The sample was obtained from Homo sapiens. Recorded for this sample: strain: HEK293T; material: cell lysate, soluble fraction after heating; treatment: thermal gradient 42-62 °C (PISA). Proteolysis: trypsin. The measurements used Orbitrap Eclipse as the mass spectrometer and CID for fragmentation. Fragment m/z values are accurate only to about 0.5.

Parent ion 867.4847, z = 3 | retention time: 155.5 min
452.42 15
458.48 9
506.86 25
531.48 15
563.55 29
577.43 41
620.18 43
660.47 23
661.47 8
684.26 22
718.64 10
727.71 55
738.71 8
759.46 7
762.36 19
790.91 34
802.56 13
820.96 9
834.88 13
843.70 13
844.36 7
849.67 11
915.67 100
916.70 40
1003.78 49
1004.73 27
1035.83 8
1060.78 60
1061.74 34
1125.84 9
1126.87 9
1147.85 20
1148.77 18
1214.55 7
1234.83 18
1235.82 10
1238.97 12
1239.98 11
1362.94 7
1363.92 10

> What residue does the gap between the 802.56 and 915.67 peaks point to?
The peaks are 113.11 apart, matching leucine or isoleucine (L/I) with residue mass 113.08.

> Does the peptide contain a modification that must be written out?
Yes. Modification(s): a TMTpro tag on the N-terminus.

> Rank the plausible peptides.
(tmtpro)-NSAPQLPLLQSSGPFVEGSIVR
Reliability: 0.99

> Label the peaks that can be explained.
458.48 -> b6^2+, 531.48 -> y5, 563.55 -> b8^2+, 577.43 -> b3, 620.18 -> b9^2+, 660.47 -> y6, 661.47 -> y6 isotope, 684.26 -> b10^2+, 718.64 -> b11-18^2+, 727.71 -> b11^2+, 738.71 -> y14^2+, 759.46 -> y7, 762.36 -> b12-18^2+, 790.91 -> b13-18^2+, 802.56 -> b5, 843.70 -> y16^2+, 915.67 -> b6, 916.70 -> b6 isotope, 1003.78 -> y9, 1004.73 -> y9 isotope, 1035.83 -> b17^2+, 1060.78 -> y10, 1061.74 -> y10 isotope, 1125.84 -> b8, 1147.85 -> y11, 1148.77 -> y11 isotope, 1234.83 -> y12, 1235.82 -> y12 isotope, 1238.97 -> b9, 1239.98 -> b9 isotope, 1362.94 -> y13